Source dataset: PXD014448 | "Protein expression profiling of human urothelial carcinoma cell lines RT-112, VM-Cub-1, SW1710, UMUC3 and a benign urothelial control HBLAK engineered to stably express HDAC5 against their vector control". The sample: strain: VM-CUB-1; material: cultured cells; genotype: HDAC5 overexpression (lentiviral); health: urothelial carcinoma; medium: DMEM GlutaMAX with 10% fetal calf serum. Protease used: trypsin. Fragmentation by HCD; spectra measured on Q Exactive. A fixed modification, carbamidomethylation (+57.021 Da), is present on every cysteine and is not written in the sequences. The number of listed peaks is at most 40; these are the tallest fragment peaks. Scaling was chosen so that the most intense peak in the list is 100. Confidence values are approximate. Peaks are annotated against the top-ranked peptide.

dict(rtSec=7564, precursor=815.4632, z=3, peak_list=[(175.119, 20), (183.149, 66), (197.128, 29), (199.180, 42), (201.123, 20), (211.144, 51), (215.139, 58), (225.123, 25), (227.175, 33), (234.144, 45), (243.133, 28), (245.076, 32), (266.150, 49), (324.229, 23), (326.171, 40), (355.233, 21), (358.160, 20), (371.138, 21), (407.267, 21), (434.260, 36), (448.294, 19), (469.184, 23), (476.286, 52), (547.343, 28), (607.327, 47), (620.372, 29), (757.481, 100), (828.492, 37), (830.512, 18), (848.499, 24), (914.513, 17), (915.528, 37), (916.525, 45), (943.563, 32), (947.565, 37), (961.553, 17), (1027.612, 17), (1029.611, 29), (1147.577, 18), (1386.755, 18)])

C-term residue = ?
Lysine (K)

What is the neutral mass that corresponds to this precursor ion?
Take the m/z, subtract 1.00728, multiply what remains by 3, and you get 2443.368 Da.

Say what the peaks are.
y7 = 757.481; internal PPAPI = 476.286; internal PPA = 266.150; internal PPAPIM = 607.327; y2 = 234.144; a2 = 199.180; internal PLD = 326.171; y4 = 434.260; b2 = 227.175; y8 = 943.563; b6 = 620.372; y5 = 547.343; internal PLL = 324.229; b3 = 355.233; b8 = 830.512; y12 = 1386.755; b9 = 961.553

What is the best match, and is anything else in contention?
LLQPPAPIMPLDTNWPLLTVSK - 0.99

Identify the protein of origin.
Coatomer subunit alpha (COPA, P53621), residues 794 to 815.

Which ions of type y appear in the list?
y2, y4, y5, y7, y8 and y12.

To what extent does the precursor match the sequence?
Error in ppm: +5.3 (calculated m/z 815.4589).